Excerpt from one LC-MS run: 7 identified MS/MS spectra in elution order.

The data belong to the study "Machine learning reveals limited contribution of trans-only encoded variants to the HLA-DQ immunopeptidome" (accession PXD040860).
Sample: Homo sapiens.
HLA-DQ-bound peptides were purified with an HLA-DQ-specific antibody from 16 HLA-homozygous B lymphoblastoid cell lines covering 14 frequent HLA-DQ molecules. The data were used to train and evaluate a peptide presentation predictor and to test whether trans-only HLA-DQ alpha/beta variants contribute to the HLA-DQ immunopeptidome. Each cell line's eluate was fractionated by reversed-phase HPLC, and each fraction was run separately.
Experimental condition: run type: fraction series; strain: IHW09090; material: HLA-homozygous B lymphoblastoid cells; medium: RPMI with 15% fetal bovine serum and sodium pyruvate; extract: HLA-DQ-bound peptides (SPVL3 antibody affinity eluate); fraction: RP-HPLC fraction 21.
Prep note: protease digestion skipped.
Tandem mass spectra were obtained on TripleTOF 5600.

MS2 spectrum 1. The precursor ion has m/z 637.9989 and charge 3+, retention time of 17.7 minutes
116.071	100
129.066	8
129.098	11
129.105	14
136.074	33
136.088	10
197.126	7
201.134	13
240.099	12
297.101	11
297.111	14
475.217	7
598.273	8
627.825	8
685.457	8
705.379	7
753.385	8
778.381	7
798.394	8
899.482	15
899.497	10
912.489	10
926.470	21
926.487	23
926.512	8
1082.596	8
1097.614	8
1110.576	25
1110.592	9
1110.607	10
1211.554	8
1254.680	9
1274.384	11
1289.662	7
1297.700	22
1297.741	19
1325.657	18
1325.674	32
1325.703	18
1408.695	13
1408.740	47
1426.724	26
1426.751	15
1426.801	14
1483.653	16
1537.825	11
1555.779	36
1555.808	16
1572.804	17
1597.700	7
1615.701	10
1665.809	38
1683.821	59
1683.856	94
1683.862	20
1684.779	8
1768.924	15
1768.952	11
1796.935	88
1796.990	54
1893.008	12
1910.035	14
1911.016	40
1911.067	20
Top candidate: KSIYRYDLASGATEQLP
Certainty: confident
Modified residues: none
Mass error: +0.6 ppm
Matched intensity: 41%
Bond coverage: 8 of 16
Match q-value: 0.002
Order not fixed by the main ion series: K1-D7, L8-A9, S10-G11
Marked peaks:
116.071	100	y1
129.066	8	n/a
129.098	11	n/a
129.105	14	n/a
136.074	33	Imm-Y
136.088	10	n/a
197.126	7	n/a
201.134	13	n/a
240.099	12	n/a
297.101	11	n/a
297.111	14	n/a
475.217	7	n/a
598.273	8	n/a
627.825	8	b11++
685.457	8	n/a
705.379	7	n/a
753.385	8	n/a
778.381	7	b14++
798.394	8	n/a
899.482	15	n/a
899.497	10	n/a
912.489	10	n/a
926.470	21	b7
926.487	23	n/a
926.512	8	n/a
1082.596	8	a9
1097.614	8	n/a
1110.576	25	n/a
1110.592	9	b9
1110.607	10	n/a
1211.554	8	n/a
1254.680	9	n/a
1274.384	11	n/a
1289.662	7	n/a
1297.700	22	n/a
1297.741	19	n/a
1325.657	18	n/a
1325.674	32	b12
1325.703	18	n/a
1408.695	13	n/a
1408.740	47	b13-H2O
1426.724	26	b13
1426.751	15	n/a
1426.801	14	n/a
1483.653	16	n/a
1537.825	11	n/a
1555.779	36	b14
1555.808	16	n/a
1572.804	17	n/a
1597.700	7	n/a
1615.701	10	n/a
1665.809	38	b15-H2O
1683.821	59	b15
1683.856	94	n/a
1683.862	20	n/a
1684.779	8	n/a
1768.924	15	a16
1768.952	11	n/a
1796.935	88	b16
1796.990	54	n/a
1893.008	12	n/a
1910.035	14	n/a
1911.016	40	n/a
1911.067	20	n/a

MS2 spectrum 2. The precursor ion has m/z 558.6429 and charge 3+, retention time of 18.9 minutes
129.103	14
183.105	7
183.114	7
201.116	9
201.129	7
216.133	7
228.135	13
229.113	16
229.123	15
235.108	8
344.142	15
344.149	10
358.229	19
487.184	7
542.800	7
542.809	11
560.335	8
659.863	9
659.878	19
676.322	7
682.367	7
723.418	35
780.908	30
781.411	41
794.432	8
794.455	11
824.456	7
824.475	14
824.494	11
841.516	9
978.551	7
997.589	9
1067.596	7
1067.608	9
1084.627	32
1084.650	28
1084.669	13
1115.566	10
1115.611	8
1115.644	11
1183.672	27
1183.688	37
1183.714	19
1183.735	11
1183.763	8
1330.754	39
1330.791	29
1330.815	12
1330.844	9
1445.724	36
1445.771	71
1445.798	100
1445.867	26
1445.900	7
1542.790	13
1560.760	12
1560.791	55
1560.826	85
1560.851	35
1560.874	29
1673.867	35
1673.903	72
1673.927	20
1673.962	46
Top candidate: IDDFVSGVPRAARTLG
Certainty: probable
Modified residues: none
Mass error: +10.3 ppm
Matched intensity: 38%
Bond coverage: 7 of 15
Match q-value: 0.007
Order not fixed by the main ion series: G7-V8, P9-G16
Marked peaks:
129.103	14	n/a
183.105	7	n/a
183.114	7	n/a
201.116	9	n/a
201.129	7	n/a
216.133	7	n/a
228.135	13	n/a
229.113	16	n/a
229.123	15	n/a
235.108	8	n/a
344.142	15	b3
344.149	10	n/a
358.229	19	n/a
487.184	7	n/a
542.800	7	n/a
542.809	11	y11++
560.335	8	n/a
659.863	9	n/a
659.878	19	n/a
676.322	7	n/a
682.367	7	n/a
723.418	35	n/a
780.908	30	y15++
781.411	41	y15++ M+1
794.432	8	n/a
794.455	11	n/a
824.456	7	n/a
824.475	14	y8-NH3
824.494	11	n/a
841.516	9	y8
978.551	7	n/a
997.589	9	y10
1067.596	7	y11-NH3
1067.608	9	n/a
1084.627	32	y11
1084.650	28	n/a
1084.669	13	n/a
1115.566	10	n/a
1115.611	8	n/a
1115.644	11	n/a
1183.672	27	n/a
1183.688	37	y12
1183.714	19	n/a
1183.735	11	n/a
1183.763	8	n/a
1330.754	39	y13
1330.791	29	n/a
1330.815	12	n/a
1330.844	9	n/a
1445.724	36	n/a
1445.771	71	n/a
1445.798	100	y14
1445.867	26	n/a
1445.900	7	n/a
1542.790	13	y15-H2O
1560.760	12	n/a
1560.791	55	n/a
1560.826	85	y15
1560.851	35	n/a
1560.874	29	n/a
1673.867	35	n/a
1673.903	72	parent
1673.927	20	n/a
1673.962	46	n/a

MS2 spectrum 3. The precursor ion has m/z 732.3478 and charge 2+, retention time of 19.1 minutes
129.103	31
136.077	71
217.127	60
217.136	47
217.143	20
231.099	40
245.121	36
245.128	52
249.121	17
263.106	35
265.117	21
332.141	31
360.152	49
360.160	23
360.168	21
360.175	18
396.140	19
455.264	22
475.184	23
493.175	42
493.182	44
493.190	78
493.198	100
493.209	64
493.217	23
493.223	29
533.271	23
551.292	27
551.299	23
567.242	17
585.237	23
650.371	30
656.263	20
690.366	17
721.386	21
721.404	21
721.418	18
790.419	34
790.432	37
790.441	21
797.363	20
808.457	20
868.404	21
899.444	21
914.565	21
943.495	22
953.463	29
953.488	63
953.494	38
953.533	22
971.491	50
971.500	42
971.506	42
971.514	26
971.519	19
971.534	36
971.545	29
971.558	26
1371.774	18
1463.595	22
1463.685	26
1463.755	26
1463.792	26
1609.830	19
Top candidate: LHGGSVVASYPFDD
Certainty: probable
Modified residues: none
Mass error: +5.6 ppm
Matched intensity: 24%
Bond coverage: 6 of 13
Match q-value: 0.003
Order not fixed by the main ion series: L1-V6, F12-D14
Marked peaks:
129.103	31	n/a
136.077	71	Imm-Y
217.127	60	n/a
217.136	47	n/a
217.143	20	n/a
231.099	40	n/a
245.121	36	n/a
245.128	52	n/a
249.121	17	n/a
263.106	35	n/a
265.117	21	n/a
332.141	31	n/a
360.152	49	n/a
360.160	23	n/a
360.168	21	n/a
360.175	18	n/a
396.140	19	y3
455.264	22	n/a
475.184	23	y4-H2O
493.175	42	n/a
493.182	44	n/a
493.190	78	y4
493.198	100	n/a
493.209	64	n/a
493.217	23	n/a
493.223	29	n/a
533.271	23	n/a
551.292	27	b6
551.299	23	n/a
567.242	17	n/a
585.237	23	n/a
650.371	30	b7
656.263	20	y5
690.366	17	n/a
721.386	21	n/a
721.404	21	b8
721.418	18	n/a
790.419	34	b9-H2O
790.432	37	n/a
790.441	21	n/a
797.363	20	n/a
808.457	20	n/a
868.404	21	n/a
899.444	21	n/a
914.565	21	n/a
943.495	22	a10
953.463	29	n/a
953.488	63	b10-H2O
953.494	38	n/a
953.533	22	n/a
971.491	50	b10
971.500	42	n/a
971.506	42	n/a
971.514	26	n/a
971.519	19	n/a
971.534	36	n/a
971.545	29	n/a
971.558	26	n/a
1371.774	18	n/a
1463.595	22	n/a
1463.685	26	parent
1463.755	26	n/a
1463.792	26	n/a
1609.830	19	n/a

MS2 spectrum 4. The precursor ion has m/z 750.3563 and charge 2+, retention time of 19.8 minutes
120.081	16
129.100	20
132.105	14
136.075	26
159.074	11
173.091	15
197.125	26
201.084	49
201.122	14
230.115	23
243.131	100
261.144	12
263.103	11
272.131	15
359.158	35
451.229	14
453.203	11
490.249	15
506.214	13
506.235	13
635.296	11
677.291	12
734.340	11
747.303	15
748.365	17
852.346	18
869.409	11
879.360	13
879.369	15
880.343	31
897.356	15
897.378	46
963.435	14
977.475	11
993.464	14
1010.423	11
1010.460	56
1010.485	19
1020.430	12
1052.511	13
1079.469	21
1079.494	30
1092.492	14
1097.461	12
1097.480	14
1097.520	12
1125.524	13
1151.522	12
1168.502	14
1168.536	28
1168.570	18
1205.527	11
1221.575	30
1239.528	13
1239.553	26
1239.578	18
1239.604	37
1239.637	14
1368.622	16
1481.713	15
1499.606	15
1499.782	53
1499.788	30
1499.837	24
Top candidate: FDKDGNGYISAAEL
Certainty: confident
Modified residues: none
Mass error: +2.7 ppm
Matched intensity: 43%
Bond coverage: 8 of 13
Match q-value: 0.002
Order not fixed by the main ion series: F1-D2, K3-N6, G7-Y8
Marked peaks:
120.081	16	Imm-F
129.100	20	n/a
132.105	14	n/a
136.075	26	Imm-Y
159.074	11	n/a
173.091	15	n/a
197.125	26	n/a
201.084	49	n/a
201.122	14	n/a
230.115	23	internal SAA
243.131	100	y2-H2O
261.144	12	y2
263.103	11	b2
272.131	15	n/a
359.158	35	internal DKD
451.229	14	n/a
453.203	11	n/a
490.249	15	y5
506.214	13	n/a
506.235	13	n/a
635.296	11	n/a
677.291	12	b6
734.340	11	n/a
747.303	15	n/a
748.365	17	n/a
852.346	18	n/a
869.409	11	n/a
879.360	13	b8-H2O
879.369	15	n/a
880.343	31	b8-NH3
897.356	15	n/a
897.378	46	b8
963.435	14	n/a
977.475	11	y10-NH3
993.464	14	n/a
1010.423	11	n/a
1010.460	56	b9
1010.485	19	n/a
1020.430	12	n/a
1052.511	13	n/a
1079.469	21	b10-H2O
1079.494	30	n/a
1092.492	14	y11-NH3
1097.461	12	n/a
1097.480	14	b10
1097.520	12	n/a
1125.524	13	n/a
1151.522	12	b11-NH3
1168.502	14	n/a
1168.536	28	b11
1168.570	18	n/a
1205.527	11	n/a
1221.575	30	b12-H2O
1239.528	13	n/a
1239.553	26	b12
1239.578	18	n/a
1239.604	37	n/a
1239.637	14	n/a
1368.622	16	b13
1481.713	15	n/a
1499.606	15	n/a
1499.782	53	n/a
1499.788	30	n/a
1499.837	24	n/a

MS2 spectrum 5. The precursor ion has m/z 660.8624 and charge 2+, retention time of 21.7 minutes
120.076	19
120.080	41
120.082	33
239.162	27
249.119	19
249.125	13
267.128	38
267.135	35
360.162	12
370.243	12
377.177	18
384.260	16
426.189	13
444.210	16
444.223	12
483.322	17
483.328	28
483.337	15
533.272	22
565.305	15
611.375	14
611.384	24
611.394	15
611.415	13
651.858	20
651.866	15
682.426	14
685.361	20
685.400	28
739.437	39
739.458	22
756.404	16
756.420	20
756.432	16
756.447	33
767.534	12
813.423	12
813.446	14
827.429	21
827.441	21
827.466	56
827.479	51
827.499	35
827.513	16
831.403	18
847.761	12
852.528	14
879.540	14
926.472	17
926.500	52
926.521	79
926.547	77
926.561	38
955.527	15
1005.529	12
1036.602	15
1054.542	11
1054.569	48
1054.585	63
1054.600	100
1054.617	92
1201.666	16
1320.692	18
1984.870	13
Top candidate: SDIGAKIAAVQFT
Certainty: confident
Modified residues: none
Mass error: +1.3 ppm
Matched intensity: 26%
Bond coverage: 7 of 12
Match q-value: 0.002
Order not fixed by the main ion series: S1-A5, K6-I7
Marked peaks:
120.076	19	n/a
120.080	41	Imm-F
120.082	33	n/a
239.162	27	n/a
249.119	19	n/a
249.125	13	y2-H2O
267.128	38	n/a
267.135	35	y2
360.162	12	n/a
370.243	12	n/a
377.177	18	y3-H2O
384.260	16	internal AKIA
426.189	13	n/a
444.210	16	b5
444.223	12	n/a
483.322	17	n/a
483.328	28	n/a
483.337	15	n/a
533.272	22	n/a
565.305	15	y5
611.375	14	n/a
611.384	24	n/a
611.394	15	n/a
611.415	13	n/a
651.858	20	parent-H2O++
651.866	15	n/a
682.426	14	n/a
685.361	20	n/a
685.400	28	b7
739.437	39	n/a
739.458	22	n/a
756.404	16	n/a
756.420	20	b8
756.432	16	n/a
756.447	33	n/a
767.534	12	n/a
813.423	12	n/a
813.446	14	n/a
827.429	21	n/a
827.441	21	n/a
827.466	56	b9
827.479	51	n/a
827.499	35	n/a
827.513	16	n/a
831.403	18	n/a
847.761	12	n/a
852.528	14	n/a
879.540	14	n/a
926.472	17	n/a
926.500	52	n/a
926.521	79	b10
926.547	77	n/a
926.561	38	n/a
955.527	15	n/a
1005.529	12	n/a
1036.602	15	n/a
1054.542	11	n/a
1054.569	48	n/a
1054.585	63	b11
1054.600	100	n/a
1054.617	92	n/a
1201.666	16	b12
1320.692	18	n/a
1984.870	13	n/a

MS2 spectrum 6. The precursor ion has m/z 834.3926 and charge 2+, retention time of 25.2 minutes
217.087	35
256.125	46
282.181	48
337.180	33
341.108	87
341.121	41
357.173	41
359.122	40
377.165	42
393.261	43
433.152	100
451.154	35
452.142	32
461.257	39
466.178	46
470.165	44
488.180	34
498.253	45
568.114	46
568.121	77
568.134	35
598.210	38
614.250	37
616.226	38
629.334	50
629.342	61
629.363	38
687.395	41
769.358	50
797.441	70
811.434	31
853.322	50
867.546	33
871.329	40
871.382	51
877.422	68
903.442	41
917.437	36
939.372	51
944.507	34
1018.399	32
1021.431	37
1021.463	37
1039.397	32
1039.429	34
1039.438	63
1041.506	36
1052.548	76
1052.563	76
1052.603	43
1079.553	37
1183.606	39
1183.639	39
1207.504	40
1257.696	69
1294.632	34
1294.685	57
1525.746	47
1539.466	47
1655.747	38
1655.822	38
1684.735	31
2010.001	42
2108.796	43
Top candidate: EGGDEQPGTPAPALSEL
Certainty: probable
Modified residues: none
Mass error: +1.2 ppm
Matched intensity: 25%
Bond coverage: 5 of 16
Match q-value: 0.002
Order not fixed by the main ion series: E1-D4, E5-Q6, P7-T9, P10-A11, P12-A13, L14-L17
Marked peaks:
217.087	35	n/a
256.125	46	n/a
282.181	48	internal PAL
337.180	33	n/a
341.108	87	b4-H2O
341.121	41	n/a
357.173	41	n/a
359.122	40	b4
377.165	42	n/a
393.261	43	n/a
433.152	100	n/a
451.154	35	n/a
452.142	32	n/a
461.257	39	y4
466.178	46	n/a
470.165	44	n/a
488.180	34	n/a
498.253	45	internal PALSE
568.114	46	n/a
568.121	77	n/a
568.134	35	n/a
598.210	38	b6-H2O
614.250	37	n/a
616.226	38	b6
629.334	50	n/a
629.342	61	y6
629.363	38	n/a
687.395	41	n/a
769.358	50	n/a
797.441	70	y8
811.434	31	n/a
853.322	50	b9-H2O
867.546	33	n/a
871.329	40	b9
871.382	51	n/a
877.422	68	n/a
903.442	41	n/a
917.437	36	n/a
939.372	51	n/a
944.507	34	n/a
1018.399	32	n/a
1021.431	37	b11-H2O
1021.463	37	n/a
1039.397	32	n/a
1039.429	34	b11
1039.438	63	n/a
1041.506	36	n/a
1052.548	76	n/a
1052.563	76	y11
1052.603	43	n/a
1079.553	37	n/a
1183.606	39	n/a
1183.639	39	n/a
1207.504	40	b13
1257.696	69	n/a
1294.632	34	n/a
1294.685	57	n/a
1525.746	47	n/a
1539.466	47	n/a
1655.747	38	n/a
1655.822	38	n/a
1684.735	31	n/a
2010.001	42	n/a
2108.796	43	n/a

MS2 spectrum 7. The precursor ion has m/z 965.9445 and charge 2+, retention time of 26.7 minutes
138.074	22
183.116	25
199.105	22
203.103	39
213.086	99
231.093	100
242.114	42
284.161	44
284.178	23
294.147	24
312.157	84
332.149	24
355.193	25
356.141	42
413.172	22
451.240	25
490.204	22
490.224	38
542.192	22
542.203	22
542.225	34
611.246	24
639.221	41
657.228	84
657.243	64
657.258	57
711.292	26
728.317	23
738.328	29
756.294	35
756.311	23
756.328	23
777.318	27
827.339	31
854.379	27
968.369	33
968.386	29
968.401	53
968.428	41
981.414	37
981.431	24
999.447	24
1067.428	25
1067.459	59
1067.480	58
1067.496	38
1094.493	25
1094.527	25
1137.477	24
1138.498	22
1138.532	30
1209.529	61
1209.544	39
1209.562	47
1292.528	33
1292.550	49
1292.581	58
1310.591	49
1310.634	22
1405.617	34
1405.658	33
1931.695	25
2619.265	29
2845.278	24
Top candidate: DPVPEEGEDVAATISATET
Certainty: probable
Modified residues: none
Mass error: +2.8 ppm
Matched intensity: 34%
Bond coverage: 7 of 18
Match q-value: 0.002
Order not fixed by the main ion series: D1-P2, P4-D9, I14-T19
Marked peaks:
138.074	22	n/a
183.116	25	n/a
199.105	22	n/a
203.103	39	n/a
213.086	99	b2
231.093	100	y2-H2O
242.114	42	n/a
284.161	44	a3
284.178	23	n/a
294.147	24	b3-H2O
312.157	84	b3
332.149	24	y3-H2O
355.193	25	n/a
356.141	42	n/a
413.172	22	internal PEEG
451.240	25	n/a
490.204	22	n/a
490.224	38	y5-H2O
542.192	22	n/a
542.203	22	n/a
542.225	34	n/a
611.246	24	n/a
639.221	41	n/a
657.228	84	n/a
657.243	64	internal PEEGED
657.258	57	n/a
711.292	26	n/a
728.317	23	n/a
738.328	29	n/a
756.294	35	n/a
756.311	23	n/a
756.328	23	n/a
777.318	27	n/a
827.339	31	n/a
854.379	27	n/a
968.369	33	n/a
968.386	29	b9
968.401	53	n/a
968.428	41	n/a
981.414	37	n/a
981.431	24	n/a
999.447	24	n/a
1067.428	25	n/a
1067.459	59	b10
1067.480	58	n/a
1067.496	38	n/a
1094.493	25	n/a
1094.527	25	n/a
1137.477	24	n/a
1138.498	22	b11
1138.532	30	n/a
1209.529	61	b12
1209.544	39	n/a
1209.562	47	n/a
1292.528	33	n/a
1292.550	49	b13-H2O
1292.581	58	n/a
1310.591	49	b13
1310.634	22	n/a
1405.617	34	n/a
1405.658	33	b14-H2O
1931.695	25	n/a
2619.265	29	n/a
2845.278	24	n/a